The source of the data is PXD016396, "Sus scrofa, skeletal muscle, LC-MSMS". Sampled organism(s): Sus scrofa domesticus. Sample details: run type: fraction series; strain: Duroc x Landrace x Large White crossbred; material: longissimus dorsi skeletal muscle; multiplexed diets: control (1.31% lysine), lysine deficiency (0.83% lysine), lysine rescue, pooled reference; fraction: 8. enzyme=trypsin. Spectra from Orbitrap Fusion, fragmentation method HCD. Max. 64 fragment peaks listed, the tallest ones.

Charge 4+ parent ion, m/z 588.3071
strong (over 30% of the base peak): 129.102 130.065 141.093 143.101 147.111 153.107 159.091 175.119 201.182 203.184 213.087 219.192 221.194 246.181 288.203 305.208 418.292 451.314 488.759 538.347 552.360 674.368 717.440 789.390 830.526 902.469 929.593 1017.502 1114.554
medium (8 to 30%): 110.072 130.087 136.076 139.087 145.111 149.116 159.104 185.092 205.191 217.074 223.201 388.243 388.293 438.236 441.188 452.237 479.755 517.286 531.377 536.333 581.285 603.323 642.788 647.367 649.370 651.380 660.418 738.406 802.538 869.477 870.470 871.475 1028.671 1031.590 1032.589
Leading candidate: [+304.2054]-FQGTHTWFWDSTTK[+304.2054]
Match confidence: 55%
Observed mass: 2349.199 Da
Assigned peaks:
y1 451.314
y2 552.360
b4 738.406
b5^2+ 438.236
b6^2+ 488.759
b6-H2O^2+ 479.755
imm. H 110.072
imm. W 159.091